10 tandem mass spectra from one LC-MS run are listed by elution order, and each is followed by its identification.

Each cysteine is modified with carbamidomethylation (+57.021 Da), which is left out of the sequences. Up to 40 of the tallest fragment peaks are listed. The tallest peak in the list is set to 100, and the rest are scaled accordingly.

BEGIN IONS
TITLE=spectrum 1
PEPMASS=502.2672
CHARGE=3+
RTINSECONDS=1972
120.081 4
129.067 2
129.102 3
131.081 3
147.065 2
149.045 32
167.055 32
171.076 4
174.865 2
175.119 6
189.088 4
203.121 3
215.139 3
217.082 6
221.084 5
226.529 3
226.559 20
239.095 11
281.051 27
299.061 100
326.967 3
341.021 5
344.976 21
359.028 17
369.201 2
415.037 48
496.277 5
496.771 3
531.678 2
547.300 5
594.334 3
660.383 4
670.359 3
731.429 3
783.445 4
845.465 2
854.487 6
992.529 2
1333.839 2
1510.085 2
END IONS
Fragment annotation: {"y1 +R": 175.119, "y3 +GH": 369.201, "y6 +STL": 670.359, "y7 +L": 783.445, "y8 +A": 854.487, "y9++ +H": 496.277, "y11++ +PV": 594.334, "b2 +TD": 217.082, "a2": 189.088}
Assignment: TDTPVHALSTLGHR
Probability: 0.90

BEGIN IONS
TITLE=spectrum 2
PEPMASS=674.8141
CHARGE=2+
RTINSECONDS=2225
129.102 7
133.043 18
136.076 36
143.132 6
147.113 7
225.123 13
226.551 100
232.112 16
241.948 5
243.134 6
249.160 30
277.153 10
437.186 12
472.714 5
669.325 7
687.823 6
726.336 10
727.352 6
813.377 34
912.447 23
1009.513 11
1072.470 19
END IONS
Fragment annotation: {"y1 +K": 147.113, "y6": 669.325, "y7 +G": 726.336, "y8 +S": 813.377, "y9 +V": 912.447, "y10 +C": 1072.470, "b2 +YL": 277.153, "b3 +C": 437.186, "y1-H2O": 129.102, "a2": 249.160, "imm. C(cam)": 133.043, "imm. Y": 136.076}
Assignment: YLCVSGSNSSFK
Probability: 0.99

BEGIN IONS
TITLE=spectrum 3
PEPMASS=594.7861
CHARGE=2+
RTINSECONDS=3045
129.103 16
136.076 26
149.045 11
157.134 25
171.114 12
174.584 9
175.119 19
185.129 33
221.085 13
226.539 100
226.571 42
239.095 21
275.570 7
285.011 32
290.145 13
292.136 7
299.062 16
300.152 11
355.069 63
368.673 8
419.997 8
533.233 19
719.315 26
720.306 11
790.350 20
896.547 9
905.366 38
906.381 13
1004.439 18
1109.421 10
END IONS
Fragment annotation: {"y1 +R": 175.119, "y2 +D": 290.145, "y5 +GAD": 533.233, "y6 +W": 719.315, "y7 +A": 790.350, "y8 +D": 905.366, "y9 +V": 1004.439, "b2 +LA": 185.129, "a2": 157.134}
Assignment: LAVDAWGADDR
Probability: 0.99

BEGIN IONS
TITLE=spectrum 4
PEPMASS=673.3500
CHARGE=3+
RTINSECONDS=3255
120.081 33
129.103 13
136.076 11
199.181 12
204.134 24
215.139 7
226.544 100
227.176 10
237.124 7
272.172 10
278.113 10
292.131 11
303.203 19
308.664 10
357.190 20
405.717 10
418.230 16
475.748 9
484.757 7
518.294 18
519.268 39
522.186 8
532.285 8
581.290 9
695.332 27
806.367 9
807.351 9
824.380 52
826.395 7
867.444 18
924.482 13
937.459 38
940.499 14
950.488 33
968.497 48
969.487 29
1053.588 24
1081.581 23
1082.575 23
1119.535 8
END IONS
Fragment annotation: {"y2 +GK": 204.134, "y3 +V": 303.203, "y4 +D": 418.230, "y5 +Y": 581.290, "y6 +N": 695.332, "y7 +E": 824.380, "y8 +I": 937.459, "b3 +SGF": 292.131, "b5 +AR": 519.268, "b6++ +P": 308.664, "b7++ +P": 357.190, "b8++ +P": 405.717, "b9 +G": 867.444, "b10 +T": 968.497, "b10++": 484.757, "b11 +I": 1081.581, "y1-H2O": 129.103, "y7-H2O": 806.367, "y7-NH3": 807.351, "b10-H2O": 950.488, "b10-H2O++": 475.748, "b11-H2O++": 532.285, "a10": 940.499, "a11": 1053.588, "int. II-CO": 199.181, "int. TI": 215.139, "int. II": 227.176, "int. NY": 278.113, "int. ENYD": 522.186, "imm. F": 120.081, "imm. Y": 136.076, "b11 iso1": 1082.575}
Assignment: SGFARPPPGTIIENYDVGK
Probability: 0.99

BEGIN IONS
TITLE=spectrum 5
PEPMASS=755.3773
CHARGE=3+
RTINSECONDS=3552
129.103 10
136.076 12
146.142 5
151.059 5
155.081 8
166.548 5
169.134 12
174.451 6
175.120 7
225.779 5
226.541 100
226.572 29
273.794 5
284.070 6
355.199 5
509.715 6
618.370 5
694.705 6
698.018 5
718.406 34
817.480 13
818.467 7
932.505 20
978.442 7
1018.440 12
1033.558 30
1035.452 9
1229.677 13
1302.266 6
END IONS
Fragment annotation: {"y1 +R": 175.120, "y6": 718.406, "y7 +V": 817.480, "y8 +D": 932.505, "y9 +T": 1033.558, "y11 +PV": 1229.677, "b8": 978.442, "b9 +G": 1035.452, "b9-NH3": 1018.440, "b9-NH3++": 509.715, "int. GP": 155.081, "int. GPVT": 355.199, "imm. Y": 136.076}
Assignment: KTDNYNNQGPVTDVTSELIR
Probability: 0.90

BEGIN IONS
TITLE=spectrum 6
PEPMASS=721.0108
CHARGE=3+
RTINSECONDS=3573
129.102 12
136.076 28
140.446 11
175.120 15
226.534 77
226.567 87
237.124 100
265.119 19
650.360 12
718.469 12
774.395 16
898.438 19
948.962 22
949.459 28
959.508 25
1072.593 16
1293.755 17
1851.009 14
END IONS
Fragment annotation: {"y1 +R": 175.120, "y6": 774.395, "y8 +GK": 959.508, "y9 +L": 1072.593, "y16++": 898.438, "y17++ +T": 948.962, "b2 +TY": 265.119, "a2": 237.124, "imm. Y": 136.076, "y17++ iso1": 949.459}
Assignment: TYTGGTSEEYLGKIDWQGR
Probability: 0.90

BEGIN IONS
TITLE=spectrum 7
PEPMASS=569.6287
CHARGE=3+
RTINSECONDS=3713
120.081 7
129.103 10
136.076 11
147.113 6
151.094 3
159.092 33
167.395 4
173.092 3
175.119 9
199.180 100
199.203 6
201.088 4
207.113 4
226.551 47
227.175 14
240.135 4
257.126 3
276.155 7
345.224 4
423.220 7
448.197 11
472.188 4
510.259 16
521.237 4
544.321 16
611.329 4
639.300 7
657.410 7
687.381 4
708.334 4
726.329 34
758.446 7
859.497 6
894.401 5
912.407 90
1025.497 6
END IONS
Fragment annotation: {"y1 +R": 175.119, "y3 +GL": 345.224, "y5 +AQ": 544.321, "y6 +L": 657.410, "y7 +T": 758.446, "y8 +T": 859.497, "b2 +EA": 201.088, "a2": 173.092, "imm. Y": 136.076}
Assignment: EAVNAAYETTLAQGLR
Probability: 0.90
Likely interfering peptide: LIWSESFEK (2+, m/z 569.79): y1 147.113, b2 227.175, y2 276.155, y4 510.259, y5 639.300, y6 726.329, y7 912.407, y8 1025.497

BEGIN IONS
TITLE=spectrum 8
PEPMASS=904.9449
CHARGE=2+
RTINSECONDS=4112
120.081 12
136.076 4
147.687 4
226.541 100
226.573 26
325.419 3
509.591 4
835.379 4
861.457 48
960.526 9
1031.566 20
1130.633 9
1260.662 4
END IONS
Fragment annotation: {"y7": 861.457, "y8 +V": 960.526, "y9 +A": 1031.566, "y10 +V": 1130.633, "imm. F": 120.081, "imm. Y": 136.076}
Assignment: DGFETEVAVPQAQYVR
Probability: 0.90

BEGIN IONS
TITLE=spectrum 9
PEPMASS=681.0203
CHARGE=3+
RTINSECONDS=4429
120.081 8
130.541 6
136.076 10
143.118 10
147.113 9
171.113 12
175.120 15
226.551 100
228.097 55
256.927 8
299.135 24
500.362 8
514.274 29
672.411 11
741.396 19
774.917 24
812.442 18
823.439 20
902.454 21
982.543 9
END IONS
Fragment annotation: {"y1 +R": 175.120, "y4 +PNQ": 514.274, "y6 +NL": 741.396, "y7 +A": 812.442, "y9 +GI": 982.543, "y15++": 774.917, "y16++ +P": 823.439, "b2 +[Acetyl]-AN": 228.097, "b3 +A": 299.135, "int. GI-CO": 143.118, "int. GI": 171.113}
Assignment: [Acetyl]-ANAPPPPSDGIGIANLPNQR
Probability: 0.90

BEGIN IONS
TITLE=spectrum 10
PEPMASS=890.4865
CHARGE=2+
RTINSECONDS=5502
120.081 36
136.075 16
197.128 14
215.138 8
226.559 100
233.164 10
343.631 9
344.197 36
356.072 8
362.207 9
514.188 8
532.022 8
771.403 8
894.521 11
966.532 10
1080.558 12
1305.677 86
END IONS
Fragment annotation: {"y10": 1080.558, "y12 +PQ": 1305.677, "b2 +IT": 215.138, "b3 +F": 362.207, "b2-H2O": 197.128, "b3-H2O": 344.197, "imm. F": 120.081}
Assignment: ITFIPQDATLFSGTLR
Probability: 0.90

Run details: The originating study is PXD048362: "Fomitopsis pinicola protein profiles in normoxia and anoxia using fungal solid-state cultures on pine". The sample comes from Fomitopsis pinicola. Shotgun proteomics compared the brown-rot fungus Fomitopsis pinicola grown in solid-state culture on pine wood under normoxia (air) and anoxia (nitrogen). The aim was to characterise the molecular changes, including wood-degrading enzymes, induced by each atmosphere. The digestion used trypsin. Instrument used: Orbitrap Exploris 480.